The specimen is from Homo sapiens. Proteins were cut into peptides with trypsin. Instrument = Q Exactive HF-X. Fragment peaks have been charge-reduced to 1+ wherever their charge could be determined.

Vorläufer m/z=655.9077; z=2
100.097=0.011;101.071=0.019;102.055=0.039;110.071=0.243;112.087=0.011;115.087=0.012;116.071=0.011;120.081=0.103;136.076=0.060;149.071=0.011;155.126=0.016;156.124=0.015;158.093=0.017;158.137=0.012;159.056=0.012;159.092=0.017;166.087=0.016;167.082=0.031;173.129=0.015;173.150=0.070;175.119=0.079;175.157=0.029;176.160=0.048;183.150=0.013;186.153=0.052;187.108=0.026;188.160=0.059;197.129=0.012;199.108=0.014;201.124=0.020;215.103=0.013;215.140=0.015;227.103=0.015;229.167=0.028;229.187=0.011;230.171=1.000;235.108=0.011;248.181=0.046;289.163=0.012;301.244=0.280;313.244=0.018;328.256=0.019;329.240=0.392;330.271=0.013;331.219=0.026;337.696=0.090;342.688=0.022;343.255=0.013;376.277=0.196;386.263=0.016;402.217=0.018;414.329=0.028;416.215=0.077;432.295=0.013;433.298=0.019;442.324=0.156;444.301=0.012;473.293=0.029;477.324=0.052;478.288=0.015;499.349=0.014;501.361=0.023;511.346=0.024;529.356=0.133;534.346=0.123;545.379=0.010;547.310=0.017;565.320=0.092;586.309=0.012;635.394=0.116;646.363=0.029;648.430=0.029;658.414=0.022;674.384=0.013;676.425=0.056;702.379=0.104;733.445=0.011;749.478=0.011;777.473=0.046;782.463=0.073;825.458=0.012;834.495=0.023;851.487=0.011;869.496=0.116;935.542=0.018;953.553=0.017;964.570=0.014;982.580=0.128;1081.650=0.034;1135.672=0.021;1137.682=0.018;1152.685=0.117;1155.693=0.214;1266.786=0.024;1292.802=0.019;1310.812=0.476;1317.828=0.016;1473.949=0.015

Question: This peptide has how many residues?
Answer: The peptide has 8 residues.

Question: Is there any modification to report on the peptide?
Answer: Yes, as follows: a TMT 6/10/11-plex tag on the N-terminus and a TMT 6/10/11-plex tag on K8.

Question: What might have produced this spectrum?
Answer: (tmt)-VLSFTGTK(tmt)
P(correct): 99%

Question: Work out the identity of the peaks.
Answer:
230.17,tag ion
1310.81,prec
329.24,b1
301.24,a1
376.28,y1
442.32,b2
529.36,b3
982.58,y7
534.35,y3
635.39,y4
869.50,y6
120.08,immonium F
782.46,y5
676.43,b4
477.32,y2
777.47,b5
648.43,a4
414.33,a2
511.35,b3-H2O
834.50,b6
501.36,a3
658.41,b4-H2O
935.54,b7
964.57,y7-H2O
749.48,a5
851.49,y6-H2O

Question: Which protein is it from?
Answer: ATP-dependent RNA helicase DHX8 (DHX8, Q14562), residues 323 to 330.

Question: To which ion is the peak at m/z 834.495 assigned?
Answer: m/z 834.495 is due to b6, that is, the first 6 residues (VLSFTG), charge 1+.